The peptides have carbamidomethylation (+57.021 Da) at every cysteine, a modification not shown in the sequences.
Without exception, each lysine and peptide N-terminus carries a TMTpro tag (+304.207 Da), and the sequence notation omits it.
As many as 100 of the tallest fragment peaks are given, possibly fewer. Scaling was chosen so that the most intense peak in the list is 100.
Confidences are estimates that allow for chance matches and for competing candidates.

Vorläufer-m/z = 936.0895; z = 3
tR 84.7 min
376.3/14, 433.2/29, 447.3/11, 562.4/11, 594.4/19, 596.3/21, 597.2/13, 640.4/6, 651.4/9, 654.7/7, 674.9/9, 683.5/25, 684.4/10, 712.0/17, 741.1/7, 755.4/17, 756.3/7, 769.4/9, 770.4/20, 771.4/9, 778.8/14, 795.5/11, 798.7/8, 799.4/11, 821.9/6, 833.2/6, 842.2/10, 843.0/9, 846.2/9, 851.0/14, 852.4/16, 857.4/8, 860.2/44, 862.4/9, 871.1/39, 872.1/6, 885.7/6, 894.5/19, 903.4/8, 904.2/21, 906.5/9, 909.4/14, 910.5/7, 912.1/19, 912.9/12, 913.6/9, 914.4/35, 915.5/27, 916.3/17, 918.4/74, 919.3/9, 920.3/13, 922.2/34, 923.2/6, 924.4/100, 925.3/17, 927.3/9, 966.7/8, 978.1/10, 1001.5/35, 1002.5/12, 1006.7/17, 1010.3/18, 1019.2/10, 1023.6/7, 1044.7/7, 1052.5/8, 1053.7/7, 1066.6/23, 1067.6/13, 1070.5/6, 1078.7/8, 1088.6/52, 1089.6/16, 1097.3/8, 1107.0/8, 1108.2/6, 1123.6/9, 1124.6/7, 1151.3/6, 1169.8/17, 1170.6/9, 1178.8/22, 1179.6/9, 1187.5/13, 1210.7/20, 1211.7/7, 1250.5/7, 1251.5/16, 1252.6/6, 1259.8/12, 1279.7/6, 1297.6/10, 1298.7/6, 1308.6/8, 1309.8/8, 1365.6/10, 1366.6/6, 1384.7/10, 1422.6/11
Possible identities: {"AAFGGSGGR[Deamidated]GSSSGGGYSSGSSSYGSGGR": "90%"}
Calculated monoisotopic mass: 2805.2511 Da | Error: -1.6 ppm | Bonds covered: 21 of 28 | From protein: Keratin, type II cytoskeletal 2 epidermal (KRT2, P35908) | Protein positions: 516-544 | Protein's organism: Homo sapiens | Precursor neutral mass: 2805.247 Da
Peak labels: 1088.6 is y12+, 860.2 is b17++, 871.1 is y20++, 1001.5 is y11+, 914.4 is y10+, 433.2 is y5+, 683.5 is y15++ or y7+, 1066.6 is b9+, 596.3 is y6+, 770.4 is y8+, 1210.7 is b11+, 594.4 is b3+, 1006.7 is y23++, 755.4 is y17++, 712.0 is y16++, 852.4 is b7+, 1089.6 is y12+ 13C, 1251.5 is y13+, 376.3 is y4+ or b1+, 778.8 is b16++, 1067.6 is b9+ 13C, 1187.5 is b24++, 1002.5 is y11+ 13C, 1259.8 is b26++, 1422.6 is y16+, 795.5 is b6+, 447.3 is b2+, 562.4 is b10++, 1019.2 is b21++, 978.1 is y22++, 1297.6 is b12+, 1384.7 is b13+, 1365.6 is y15+, 651.4 is b4+, 769.4 is b16-H2O++, 1123.6 is b10+, 771.4 is y8+ 13C, 857.4 is y9+, 1107.0 is y26++, 1078.7 is y25++, 1308.6 is y14+, 903.4 is b18++, 1124.6 is b10+ 13C, 654.7 is y14++, 1211.7 is b11+ 13C, 1070.5 is y12-H2O+, 1252.6 is y13+ 13C, 1366.6 is y15+ 13C, 1298.7 is b12+ 13C

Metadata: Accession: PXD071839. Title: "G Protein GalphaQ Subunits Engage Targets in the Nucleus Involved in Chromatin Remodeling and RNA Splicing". Source organism: Homo sapiens. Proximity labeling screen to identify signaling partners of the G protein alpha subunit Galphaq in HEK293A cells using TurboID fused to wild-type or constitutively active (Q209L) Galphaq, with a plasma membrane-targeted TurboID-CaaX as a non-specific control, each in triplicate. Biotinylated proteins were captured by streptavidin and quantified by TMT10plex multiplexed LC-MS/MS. Conditions of this sample: strain: HEK293A; material: cells; extract: streptavidin pulldown of biotinylated proteins; multiplexed conditions: Galphaq(Q209L)-TurboID, Galphaq(wild type)-TurboID, TurboID-CaaX control. Proteolytic enzyme: trypsin. How were the spectra acquired? On Orbitrap Fusion, using CID. The fragment scans are low resolution (about ±0.5 m/z).